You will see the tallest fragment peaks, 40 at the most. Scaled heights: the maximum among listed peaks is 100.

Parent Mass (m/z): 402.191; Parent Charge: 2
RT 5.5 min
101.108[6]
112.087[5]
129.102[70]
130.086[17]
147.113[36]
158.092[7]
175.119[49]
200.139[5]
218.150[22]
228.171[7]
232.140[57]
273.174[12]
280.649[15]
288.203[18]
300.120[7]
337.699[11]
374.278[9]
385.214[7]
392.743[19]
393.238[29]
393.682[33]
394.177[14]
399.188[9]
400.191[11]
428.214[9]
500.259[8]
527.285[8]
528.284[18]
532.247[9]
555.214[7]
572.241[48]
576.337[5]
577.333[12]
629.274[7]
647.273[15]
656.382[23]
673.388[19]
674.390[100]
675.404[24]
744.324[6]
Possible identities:
1) DIPMDGR | 85%
Calculated mass: 802.3643 Da
Matched intensity: 25%
Bonds covered: 2 of 6
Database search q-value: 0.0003
From protein: site-specific DNA-methyltransferase (adenine-specific) (Amuc_1915, B2UNL2)
Precursor neutral mass: 802.367 Da
Residues whose order the peaks leave open: D1-D5
Marked peaks: 112.087 [immonium R-NH3]; 158.092 [y1-NH3+]; 175.119 [y1+]; 232.140 [y2+]; 393.682 [p-NH3++]; 572.241 [b5+]
Probably co-isolated: KPSDVKK, 2+, precursor 401.24. Ions: 147.113 [y1+]; 374.278 [y3+]; 428.214 [b4+]; 527.285 [b5+]; 576.337 [y5+]; 673.388 [y6+]

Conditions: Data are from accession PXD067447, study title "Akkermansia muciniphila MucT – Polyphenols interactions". The sample derives from Akkermansia muciniphila ATCC BAA-835. The sample: strain: MucT (ATCC BAA-835); material: cells; medium: basal medium; treatment: vehicle control; time: 21 h. Protein digestion was performed with trypsin. Run on Orbitrap Exploris 480, fragmented with HCD.